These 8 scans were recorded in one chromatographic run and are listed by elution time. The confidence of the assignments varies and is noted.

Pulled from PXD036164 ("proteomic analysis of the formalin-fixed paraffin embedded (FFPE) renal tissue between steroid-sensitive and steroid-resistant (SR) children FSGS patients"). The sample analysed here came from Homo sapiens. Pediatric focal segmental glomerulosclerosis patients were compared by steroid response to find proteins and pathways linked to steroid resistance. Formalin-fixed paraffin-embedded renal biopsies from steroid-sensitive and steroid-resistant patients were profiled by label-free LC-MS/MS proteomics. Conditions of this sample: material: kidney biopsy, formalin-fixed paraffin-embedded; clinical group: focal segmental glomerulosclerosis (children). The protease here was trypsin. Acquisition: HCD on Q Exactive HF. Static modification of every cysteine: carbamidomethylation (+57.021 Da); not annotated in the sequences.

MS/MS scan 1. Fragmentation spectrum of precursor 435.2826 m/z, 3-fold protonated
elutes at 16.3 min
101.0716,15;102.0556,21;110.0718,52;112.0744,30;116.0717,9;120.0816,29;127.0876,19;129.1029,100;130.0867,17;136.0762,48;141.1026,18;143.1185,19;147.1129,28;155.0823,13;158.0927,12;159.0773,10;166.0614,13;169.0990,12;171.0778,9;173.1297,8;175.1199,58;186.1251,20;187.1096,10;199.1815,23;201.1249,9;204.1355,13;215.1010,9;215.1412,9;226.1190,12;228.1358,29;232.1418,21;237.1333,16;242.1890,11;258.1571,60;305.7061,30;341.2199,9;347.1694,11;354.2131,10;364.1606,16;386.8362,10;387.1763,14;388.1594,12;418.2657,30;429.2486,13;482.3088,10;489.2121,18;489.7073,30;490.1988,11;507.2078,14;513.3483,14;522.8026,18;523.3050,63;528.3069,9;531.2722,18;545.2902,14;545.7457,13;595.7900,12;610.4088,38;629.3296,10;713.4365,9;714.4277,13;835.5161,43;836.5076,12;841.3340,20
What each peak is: [(129.1029, "y1-18"), (835.5161, "y8"), (610.4088, "y5"), (418.2657, "y8(2+)"), (305.7061, "y5(2+)"), (228.1358, "b2"), (147.1129, "y1"), (130.0867, "y1-17"), (513.3483, "y4"), (482.3088, "y9(2+)"), (341.2199, "b3")]
Possible peptides:
- [Formyl]-AKLKPGAPLRPK [low]
- AK[Formyl]LKPGAPLRPK [very low]
Positional isomers that this scan does not fully resolve.

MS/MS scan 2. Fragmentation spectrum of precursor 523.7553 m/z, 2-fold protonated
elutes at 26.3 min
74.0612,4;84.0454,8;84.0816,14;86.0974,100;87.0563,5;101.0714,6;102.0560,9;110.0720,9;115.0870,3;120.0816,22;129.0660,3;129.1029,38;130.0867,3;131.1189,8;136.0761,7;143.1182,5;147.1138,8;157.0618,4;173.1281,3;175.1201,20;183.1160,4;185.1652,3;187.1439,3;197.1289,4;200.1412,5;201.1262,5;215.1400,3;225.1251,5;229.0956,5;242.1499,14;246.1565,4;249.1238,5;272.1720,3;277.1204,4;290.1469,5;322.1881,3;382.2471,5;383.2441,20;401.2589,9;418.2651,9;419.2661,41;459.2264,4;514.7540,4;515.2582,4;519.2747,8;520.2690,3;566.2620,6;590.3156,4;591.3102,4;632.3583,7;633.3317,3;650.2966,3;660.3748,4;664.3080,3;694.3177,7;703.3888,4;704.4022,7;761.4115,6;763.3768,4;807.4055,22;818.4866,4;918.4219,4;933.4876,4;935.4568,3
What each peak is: [(86.0974, "Imm-L/I"), (175.1201, "y1"), (102.0560, "Imm-E"), (519.2747, "y4"), (84.0454, "Imm-E-18"), (632.3583, "y5"), (101.0714, "Imm-Q"), (157.0618, "b1"), (515.2582, "parent-18(2+) 13C"), (514.7540, "parent-18(2+)"), (246.1565, "y2"), (129.0660, "a1")]
Possible peptides:
- [Formyl]-QEELCLAR [moderate]

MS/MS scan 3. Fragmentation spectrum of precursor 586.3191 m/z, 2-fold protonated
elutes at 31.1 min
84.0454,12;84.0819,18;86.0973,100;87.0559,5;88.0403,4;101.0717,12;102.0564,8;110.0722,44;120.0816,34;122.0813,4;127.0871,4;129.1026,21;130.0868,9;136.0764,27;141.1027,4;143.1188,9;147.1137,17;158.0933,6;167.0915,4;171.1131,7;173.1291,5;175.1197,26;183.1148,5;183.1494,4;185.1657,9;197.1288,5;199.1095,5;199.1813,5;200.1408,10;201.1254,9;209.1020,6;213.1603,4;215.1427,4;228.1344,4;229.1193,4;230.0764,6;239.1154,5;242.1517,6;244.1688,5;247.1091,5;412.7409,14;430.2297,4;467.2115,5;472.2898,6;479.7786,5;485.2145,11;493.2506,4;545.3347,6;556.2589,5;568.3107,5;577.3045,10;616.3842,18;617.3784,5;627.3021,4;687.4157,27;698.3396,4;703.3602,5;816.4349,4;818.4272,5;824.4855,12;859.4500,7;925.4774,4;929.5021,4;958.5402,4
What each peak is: [(86.0973, "Imm-L/I"), (110.0722, "Imm-H"), (120.0816, "Imm-F"), (687.4157, "y7"), (175.1197, "y1"), (616.3842, "y6"), (412.7409, "y8(2+)"), (824.4855, "y8"), (485.2145, "b4"), (577.3045, "parent-18(2+)"), (201.1254, "internal LS"), (158.0933, "y1-17"), (545.3347, "y5"), (173.1291, "internal LS-28"), (183.1148, "internal LS-18"), (467.2115, "b4-18"), (247.1091, "b2"), (556.2589, "b5"), (239.1154, "internal TH"), (698.3396, "b7")]
Possible peptides:
- [Formyl]-FATHAAALSVR [moderate]

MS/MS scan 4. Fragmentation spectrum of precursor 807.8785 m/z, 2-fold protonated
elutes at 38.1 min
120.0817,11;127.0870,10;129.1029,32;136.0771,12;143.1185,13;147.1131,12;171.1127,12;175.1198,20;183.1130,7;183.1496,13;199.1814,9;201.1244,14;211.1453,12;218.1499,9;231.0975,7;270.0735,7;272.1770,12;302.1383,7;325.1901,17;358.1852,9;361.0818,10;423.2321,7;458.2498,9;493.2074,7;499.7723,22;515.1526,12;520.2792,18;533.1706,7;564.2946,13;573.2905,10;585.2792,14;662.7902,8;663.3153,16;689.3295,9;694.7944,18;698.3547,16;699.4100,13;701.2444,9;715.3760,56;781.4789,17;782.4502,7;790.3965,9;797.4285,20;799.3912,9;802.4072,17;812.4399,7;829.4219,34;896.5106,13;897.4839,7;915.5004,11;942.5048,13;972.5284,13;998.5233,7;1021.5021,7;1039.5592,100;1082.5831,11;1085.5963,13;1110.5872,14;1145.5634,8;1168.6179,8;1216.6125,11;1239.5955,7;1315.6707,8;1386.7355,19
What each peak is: [(797.4285, "y7"), (175.1198, "y1"), (698.3547, "y6"), (585.2792, "y5"), (896.5106, "y8"), (515.1526, "b5-18"), (1082.5831, "y9"), (361.0818, "b3"), (701.2444, "b6-18"), (533.1706, "b5")]
Possible peptides:
- [Formyl]-DCGATWVVLGHSER [low]

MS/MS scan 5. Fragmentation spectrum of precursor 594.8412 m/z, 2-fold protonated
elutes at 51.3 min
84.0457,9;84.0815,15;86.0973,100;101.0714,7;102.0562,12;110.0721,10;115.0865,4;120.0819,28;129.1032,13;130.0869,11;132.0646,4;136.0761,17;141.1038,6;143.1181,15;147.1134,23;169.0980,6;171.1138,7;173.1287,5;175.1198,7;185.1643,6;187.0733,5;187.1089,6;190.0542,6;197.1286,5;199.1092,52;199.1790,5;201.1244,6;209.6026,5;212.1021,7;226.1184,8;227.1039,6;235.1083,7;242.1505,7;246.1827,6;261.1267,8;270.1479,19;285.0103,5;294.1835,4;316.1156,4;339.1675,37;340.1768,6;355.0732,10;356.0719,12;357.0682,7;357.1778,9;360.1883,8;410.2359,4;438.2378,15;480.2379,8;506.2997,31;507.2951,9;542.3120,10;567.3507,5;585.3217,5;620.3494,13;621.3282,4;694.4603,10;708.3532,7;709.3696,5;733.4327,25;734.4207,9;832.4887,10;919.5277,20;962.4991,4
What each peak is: [(86.0973, "Imm-L/I"), (199.1092, "b2"), (339.1675, "b4-18"), (506.2997, "y4"), (733.4327, "y6"), (147.1134, "y1"), (919.5277, "y8"), (270.1479, "b3"), (136.0761, "Imm-Y"), (84.0815, "Imm-K-17"), (438.2378, "b5-18"), (129.1032, "y1-18"), (620.3494, "y5"), (130.0869, "y1-17"), (832.4887, "y7"), (357.1778, "b4"), (261.1267, "internal PY"), (242.1505, "a3"), (171.1138, "a2"), (212.1021, "internal NP"), (169.0980, "internal SV-18"), (246.1827, "y2"), (187.1089, "internal SV")]
Possible peptides:
- [Formyl]-VAASVLNPYVK [high]
Mass error: +10.8 ppm
Residues the ladder does not order: V1-A2, P8-Y9

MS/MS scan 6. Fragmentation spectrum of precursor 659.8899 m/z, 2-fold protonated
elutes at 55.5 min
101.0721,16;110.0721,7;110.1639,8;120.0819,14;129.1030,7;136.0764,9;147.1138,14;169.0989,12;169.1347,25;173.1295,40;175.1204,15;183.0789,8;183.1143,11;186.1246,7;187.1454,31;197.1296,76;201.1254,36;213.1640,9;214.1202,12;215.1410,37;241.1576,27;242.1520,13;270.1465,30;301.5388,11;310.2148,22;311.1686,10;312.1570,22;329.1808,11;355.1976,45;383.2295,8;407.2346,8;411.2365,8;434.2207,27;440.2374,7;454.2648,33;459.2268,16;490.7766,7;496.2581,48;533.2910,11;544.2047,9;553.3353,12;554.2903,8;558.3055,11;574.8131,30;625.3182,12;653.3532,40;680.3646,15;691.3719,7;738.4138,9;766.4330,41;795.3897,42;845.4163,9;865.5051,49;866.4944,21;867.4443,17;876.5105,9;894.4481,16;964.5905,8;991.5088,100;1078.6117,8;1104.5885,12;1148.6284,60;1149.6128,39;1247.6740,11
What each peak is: [(865.5051, "y8"), (355.1976, "b3"), (766.4330, "y7"), (653.3532, "y6"), (454.2648, "b4"), (241.1576, "b2"), (175.1204, "y1"), (242.1520, "internal LGA"), (553.3353, "b5"), (213.1640, "a2"), (1078.6117, "y10"), (110.0721, "Imm-H")]
Possible peptides:
- [Formyl]-LVNVVLGAHNVR [moderate]

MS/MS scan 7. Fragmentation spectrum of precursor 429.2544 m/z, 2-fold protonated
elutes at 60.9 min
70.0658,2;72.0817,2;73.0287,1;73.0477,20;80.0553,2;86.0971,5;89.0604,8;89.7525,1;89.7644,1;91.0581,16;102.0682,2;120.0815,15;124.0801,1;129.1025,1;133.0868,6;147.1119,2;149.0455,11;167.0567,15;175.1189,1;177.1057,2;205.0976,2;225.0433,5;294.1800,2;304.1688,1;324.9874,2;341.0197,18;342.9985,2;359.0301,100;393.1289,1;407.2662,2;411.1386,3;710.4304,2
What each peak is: [(120.0815, "Imm-F"), (86.0971, "Imm-L/I"), (710.4304, "y6"), (407.2662, "y3"), (72.0817, "Imm-V"), (177.1057, "a2"), (294.1800, "y2"), (147.1119, "y1"), (205.0976, "b2"), (129.1025, "y1-18")]
Possible peptides:
- FGFVLFK [high]
Mass error: +11.1 ppm
Residues the ladder does not order: F3-V4

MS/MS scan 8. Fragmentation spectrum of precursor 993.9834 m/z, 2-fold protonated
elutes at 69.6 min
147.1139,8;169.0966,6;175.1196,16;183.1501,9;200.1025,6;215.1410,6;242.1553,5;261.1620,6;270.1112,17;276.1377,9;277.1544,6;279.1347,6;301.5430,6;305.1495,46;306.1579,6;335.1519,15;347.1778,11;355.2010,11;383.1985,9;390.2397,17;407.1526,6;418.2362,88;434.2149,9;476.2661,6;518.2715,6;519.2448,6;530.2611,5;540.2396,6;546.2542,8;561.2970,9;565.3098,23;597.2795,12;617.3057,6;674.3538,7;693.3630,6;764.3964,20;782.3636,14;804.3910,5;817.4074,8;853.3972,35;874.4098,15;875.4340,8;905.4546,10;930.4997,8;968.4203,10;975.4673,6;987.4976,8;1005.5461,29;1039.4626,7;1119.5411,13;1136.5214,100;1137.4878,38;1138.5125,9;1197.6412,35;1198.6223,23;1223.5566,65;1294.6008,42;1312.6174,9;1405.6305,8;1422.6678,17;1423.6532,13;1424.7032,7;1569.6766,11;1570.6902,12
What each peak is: [(1136.5214, "y10"), (418.2362, "b3"), (1223.5566, "y11"), (305.1495, "b2"), (1294.6008, "y12"), (853.3972, "y7"), (565.3098, "b4"), (764.3964, "b6"), (1422.6678, "y13"), (390.2397, "a3"), (175.1196, "y1"), (335.1519, "y2"), (782.3636, "y6"), (597.2795, "y4"), (968.4203, "y8"), (434.2149, "y3"), (276.1377, "internal FQ"), (1405.6305, "y13-17"), (1039.4626, "y9"), (277.1544, "a2"), (261.1620, "internal IF"), (200.1025, "internal QA"), (540.2396, "internal PADAGQ"), (169.0966, "internal PA"), (693.3630, "b5")]
Possible peptides:
- [Formyl]-LYIFQASPADAGQYVCR [high]
Mass error: +10.9 ppm
Residues the ladder does not order: L1-Y2, G12-Q13